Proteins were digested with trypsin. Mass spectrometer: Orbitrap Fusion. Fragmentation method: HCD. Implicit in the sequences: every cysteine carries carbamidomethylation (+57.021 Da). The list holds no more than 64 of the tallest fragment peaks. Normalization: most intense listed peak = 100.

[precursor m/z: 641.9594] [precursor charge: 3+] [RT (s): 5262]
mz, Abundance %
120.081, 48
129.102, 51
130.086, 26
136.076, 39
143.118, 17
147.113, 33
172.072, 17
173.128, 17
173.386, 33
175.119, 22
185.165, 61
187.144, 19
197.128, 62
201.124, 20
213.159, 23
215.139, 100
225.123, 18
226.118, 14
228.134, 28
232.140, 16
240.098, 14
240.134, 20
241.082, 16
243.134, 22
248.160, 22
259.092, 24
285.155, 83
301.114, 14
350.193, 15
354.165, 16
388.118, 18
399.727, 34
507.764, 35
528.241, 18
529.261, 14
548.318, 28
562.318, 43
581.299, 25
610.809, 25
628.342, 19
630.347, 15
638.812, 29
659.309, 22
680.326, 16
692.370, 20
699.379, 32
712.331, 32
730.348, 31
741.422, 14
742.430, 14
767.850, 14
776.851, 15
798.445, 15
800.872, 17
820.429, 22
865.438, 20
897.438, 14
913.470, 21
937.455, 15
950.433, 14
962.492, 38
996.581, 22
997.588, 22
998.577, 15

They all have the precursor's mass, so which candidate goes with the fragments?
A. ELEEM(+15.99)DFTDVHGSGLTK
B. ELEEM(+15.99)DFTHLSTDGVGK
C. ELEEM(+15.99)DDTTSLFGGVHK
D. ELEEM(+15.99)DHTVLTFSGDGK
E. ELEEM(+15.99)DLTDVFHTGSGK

A: ELEEM(+15.99)DFTDVHGSGLTK. b and y ions that find a matching peak: 14 for A, 8 for B, 6 for C, 6 for D and 7 for E.

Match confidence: confident
Peaks accounted for: y1 = 147.113; y2 = 248.160; y6 = 562.318; y7 = 699.379; y7^2 = 350.193; y8 = 798.445; y8^2 = 399.727; y9 = 913.470; y10^2 = 507.764; y11^2 = 581.299; y12^2 = 638.812; y13^2 = 712.331; y14^2 = 776.851; b2 = 243.134; y1-18 = 129.102; y1-17 = 130.086; y4-17^2 = 201.124; y13-64^2 = 680.326; y14-18^2 = 767.850; b2-18 = 225.123; b3-18 = 354.165; a2 = 215.139; imm(F) = 120.081